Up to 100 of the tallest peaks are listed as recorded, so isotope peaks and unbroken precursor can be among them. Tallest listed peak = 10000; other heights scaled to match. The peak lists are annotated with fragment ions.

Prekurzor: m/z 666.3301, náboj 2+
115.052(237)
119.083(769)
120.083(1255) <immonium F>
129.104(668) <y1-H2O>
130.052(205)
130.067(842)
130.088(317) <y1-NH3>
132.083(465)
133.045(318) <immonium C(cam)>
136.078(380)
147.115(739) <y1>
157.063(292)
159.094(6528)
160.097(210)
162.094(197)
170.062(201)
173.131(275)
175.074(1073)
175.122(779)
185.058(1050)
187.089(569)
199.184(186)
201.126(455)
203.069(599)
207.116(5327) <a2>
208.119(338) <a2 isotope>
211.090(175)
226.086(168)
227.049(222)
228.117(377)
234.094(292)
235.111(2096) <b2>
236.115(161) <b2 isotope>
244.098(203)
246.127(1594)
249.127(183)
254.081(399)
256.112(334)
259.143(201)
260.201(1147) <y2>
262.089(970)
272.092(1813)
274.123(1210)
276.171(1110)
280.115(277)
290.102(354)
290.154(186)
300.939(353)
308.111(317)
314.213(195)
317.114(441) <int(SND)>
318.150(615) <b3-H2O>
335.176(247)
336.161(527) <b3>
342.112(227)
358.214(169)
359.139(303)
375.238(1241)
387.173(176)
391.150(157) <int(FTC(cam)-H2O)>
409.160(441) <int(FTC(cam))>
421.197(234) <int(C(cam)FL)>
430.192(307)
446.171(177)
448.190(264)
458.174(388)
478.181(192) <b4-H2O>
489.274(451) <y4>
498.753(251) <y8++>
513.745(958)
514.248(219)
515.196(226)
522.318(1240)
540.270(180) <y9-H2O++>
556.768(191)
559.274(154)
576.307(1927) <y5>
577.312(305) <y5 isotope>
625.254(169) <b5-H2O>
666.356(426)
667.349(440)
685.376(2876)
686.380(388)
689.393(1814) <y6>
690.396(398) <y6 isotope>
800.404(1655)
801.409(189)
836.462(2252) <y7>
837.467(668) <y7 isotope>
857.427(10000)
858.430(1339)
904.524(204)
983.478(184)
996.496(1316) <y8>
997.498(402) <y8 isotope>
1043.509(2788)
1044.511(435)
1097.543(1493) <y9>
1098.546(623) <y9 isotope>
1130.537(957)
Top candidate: SFTC(cam)FLSNDLK - very high, 99%
PTMs: carbamidomethylation on C4
Molecular formula: C59H90N14O19S
Calculated mass: 1330.6227 Da
Error: +17.2 ppm
Explained intensity: 33%
Measured neutral mass: 1330.646 Da
Stretches of unproven order: S1-F2, N8-D9
Further peaks fit a co-eluting peptide: DSSWGDYFVTR [z=2] - y1 175.12, b2 203.07, y2 276.17, b3 290.10, y3 375.24, y5 685.38, y6 800.40, y7 857.43, y8 1043.51, y9 1130.54

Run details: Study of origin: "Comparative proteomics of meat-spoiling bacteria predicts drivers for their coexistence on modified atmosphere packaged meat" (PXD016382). Conditions of this sample: material: bacterial cells; medium: meat simulation medium; time: exponential growth phase. Proteins were cut into peptides with trypsin. Acquired on Q Exactive HF-X with HCD.